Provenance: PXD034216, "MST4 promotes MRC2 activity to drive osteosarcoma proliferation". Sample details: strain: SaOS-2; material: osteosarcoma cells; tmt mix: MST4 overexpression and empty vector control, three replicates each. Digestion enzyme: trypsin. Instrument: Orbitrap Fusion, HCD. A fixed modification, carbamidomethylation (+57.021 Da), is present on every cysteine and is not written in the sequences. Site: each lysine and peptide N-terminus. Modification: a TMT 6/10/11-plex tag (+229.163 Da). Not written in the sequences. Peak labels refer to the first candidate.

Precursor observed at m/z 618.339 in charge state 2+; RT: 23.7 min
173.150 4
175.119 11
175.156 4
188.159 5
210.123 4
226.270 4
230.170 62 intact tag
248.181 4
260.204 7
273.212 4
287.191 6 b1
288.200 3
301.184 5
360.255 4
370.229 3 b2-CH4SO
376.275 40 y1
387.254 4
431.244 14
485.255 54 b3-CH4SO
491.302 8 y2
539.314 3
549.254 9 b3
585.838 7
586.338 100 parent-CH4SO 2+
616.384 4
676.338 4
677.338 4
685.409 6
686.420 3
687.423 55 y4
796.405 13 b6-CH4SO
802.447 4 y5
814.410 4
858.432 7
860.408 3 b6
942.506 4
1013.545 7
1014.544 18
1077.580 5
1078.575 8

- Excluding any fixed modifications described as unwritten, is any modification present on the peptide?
  Yes, the peptide is modified: oxidation on M2.

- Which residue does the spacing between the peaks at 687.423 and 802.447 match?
  The spacing of 115.024 matches aspartate (D), whose residue mass is 115.027.

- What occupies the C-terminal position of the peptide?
  Lysine, K.

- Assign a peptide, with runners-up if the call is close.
  GM(ox)DPVDK 99%

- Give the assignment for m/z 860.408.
  m/z 860.408 corresponds to b6, i.e. the first 6 residues (GMDPVD), charge 1+.

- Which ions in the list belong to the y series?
  y1, y2, y4 and y5.

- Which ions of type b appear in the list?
  b1, b3 and b6.